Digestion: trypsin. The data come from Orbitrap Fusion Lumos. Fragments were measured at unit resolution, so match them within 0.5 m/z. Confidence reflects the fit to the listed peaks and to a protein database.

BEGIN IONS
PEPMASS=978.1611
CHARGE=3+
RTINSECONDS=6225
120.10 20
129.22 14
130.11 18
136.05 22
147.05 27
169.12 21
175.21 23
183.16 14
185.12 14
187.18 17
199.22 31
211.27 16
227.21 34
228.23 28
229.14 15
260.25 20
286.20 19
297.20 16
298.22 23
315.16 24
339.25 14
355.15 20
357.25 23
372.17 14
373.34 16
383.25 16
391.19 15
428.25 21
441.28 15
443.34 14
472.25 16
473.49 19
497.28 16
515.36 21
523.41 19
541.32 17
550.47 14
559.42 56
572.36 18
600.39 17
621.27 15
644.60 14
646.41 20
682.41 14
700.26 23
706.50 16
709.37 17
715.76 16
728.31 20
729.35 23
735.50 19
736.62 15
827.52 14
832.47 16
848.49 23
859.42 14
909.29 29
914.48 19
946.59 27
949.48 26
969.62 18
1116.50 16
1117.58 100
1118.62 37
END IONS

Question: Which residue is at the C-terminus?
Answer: Lysine, written K.

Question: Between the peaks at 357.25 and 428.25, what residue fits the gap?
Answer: Gap 71.00: alanine (A), residue mass 71.04.

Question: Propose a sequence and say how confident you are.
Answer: AGLDAGSGAVM(+15.99)VALNSLNGTPATSDSWLLK
Chance of being right: 99%

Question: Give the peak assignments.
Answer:
129.22	b2 or y1-18
130.11	y1-17
147.05	y1
187.18	y3^2
260.25	y2
357.25	b4
373.34	y3
428.25	b5
559.42	y4
572.36	b7
646.41	y5
700.26	b9
848.49	y7
909.29	y17^2
946.59	b11
949.48	y8
1116.50	b13
1117.58	y10
1118.62	y10 iso1

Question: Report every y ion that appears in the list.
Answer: y1, y2, y3, y4, y5, y7, y8, y10 and y17.